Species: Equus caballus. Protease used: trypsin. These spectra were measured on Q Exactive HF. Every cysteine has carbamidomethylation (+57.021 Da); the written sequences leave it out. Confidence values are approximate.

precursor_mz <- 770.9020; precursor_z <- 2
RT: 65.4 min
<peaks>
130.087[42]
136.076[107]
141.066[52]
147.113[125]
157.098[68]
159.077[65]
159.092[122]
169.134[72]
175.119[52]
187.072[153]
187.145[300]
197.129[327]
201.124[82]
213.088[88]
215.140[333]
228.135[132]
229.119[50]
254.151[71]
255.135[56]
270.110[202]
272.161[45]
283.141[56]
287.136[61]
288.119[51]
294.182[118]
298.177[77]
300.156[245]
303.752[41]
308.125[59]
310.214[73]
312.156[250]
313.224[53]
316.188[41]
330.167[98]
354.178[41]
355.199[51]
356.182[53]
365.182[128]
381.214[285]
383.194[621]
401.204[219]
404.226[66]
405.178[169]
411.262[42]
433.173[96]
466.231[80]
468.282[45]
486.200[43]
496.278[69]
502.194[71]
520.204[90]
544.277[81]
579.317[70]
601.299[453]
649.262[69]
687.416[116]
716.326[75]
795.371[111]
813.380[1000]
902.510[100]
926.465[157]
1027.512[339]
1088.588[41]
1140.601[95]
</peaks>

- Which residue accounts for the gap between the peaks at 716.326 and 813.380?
  Delta = 97.054; match: proline (P) (residue mass 97.053).

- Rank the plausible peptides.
  ADLTITLPDGYSFK (prob. 99%)

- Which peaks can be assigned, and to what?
  813.38 y7
383.19 b4-18
601.30 y5
1027.51 y9
215.14 int. LT
197.13 int. LT-18
187.15 int. LT-28
381.21 y3
312.16 int. DLT-18
300.16 b3
401.20 b4
270.11 int. PDG
926.47 y8
187.07 b2
147.11 y1
294.18 y2
795.37 y7-18
136.08 imm Y
330.17 int. DLT
433.17 int. PDGY
1140.60 y10
520.20 int. PDGYS
213.09 int. PD
201.12 int. DL-28
544.28 y4
298.18 int. TIT-18
716.33 y6
496.28 b5-18
159.08 a2
308.13 int. GYS
229.12 int. DL
272.16 a3
130.09 y1-17
316.19 int. TIT

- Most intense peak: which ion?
  The peak at m/z 813.380 is assigned to y7, which represents the last 7 residues (PDGYSFK), charge 1+.

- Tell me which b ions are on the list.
  b2, b3 and b4.